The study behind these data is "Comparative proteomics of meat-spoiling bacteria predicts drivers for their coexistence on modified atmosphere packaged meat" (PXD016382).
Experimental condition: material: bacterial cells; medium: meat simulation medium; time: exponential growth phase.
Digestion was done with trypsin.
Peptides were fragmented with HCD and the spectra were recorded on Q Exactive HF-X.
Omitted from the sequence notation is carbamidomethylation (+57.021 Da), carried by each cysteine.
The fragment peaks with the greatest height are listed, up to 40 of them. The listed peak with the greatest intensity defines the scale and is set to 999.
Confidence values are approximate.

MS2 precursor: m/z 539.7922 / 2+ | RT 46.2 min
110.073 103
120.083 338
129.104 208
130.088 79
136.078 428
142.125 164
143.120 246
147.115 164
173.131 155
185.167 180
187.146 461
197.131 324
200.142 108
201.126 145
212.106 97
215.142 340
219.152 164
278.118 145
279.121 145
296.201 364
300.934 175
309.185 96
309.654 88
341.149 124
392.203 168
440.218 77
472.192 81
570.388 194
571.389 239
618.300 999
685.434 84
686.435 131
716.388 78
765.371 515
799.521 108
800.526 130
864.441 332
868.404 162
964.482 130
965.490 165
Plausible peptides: {"LTVFPENMK": "99%"}
PTMs: none
Error: +15.7 ppm
Share of listed intensity explained: 60%
Bond coverage: 6 of 8
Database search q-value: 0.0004
Observed mass: 1077.570 Da
Stretches of unproven order: P5-E6, N7-M8
Fragment assignments: 120.083 (Imm-F) | 129.104 (y1-H2O) | 130.088 (y1-NH3) | 147.115 (y1) | 173.131 (int(TV-CO)) | 187.146 (a2) | 197.131 (b2-H2O) | 201.126 (int(TV)) | 215.142 (b2) | 296.201 (b3-H2O) | 309.654 (y5^2+) | 341.149 (int(PEN)) | 392.203 (y3) | 472.192 (int(PENM)) | 618.300 (y5) | 765.371 (y6) | 864.441 (y7) | 965.490 (y8)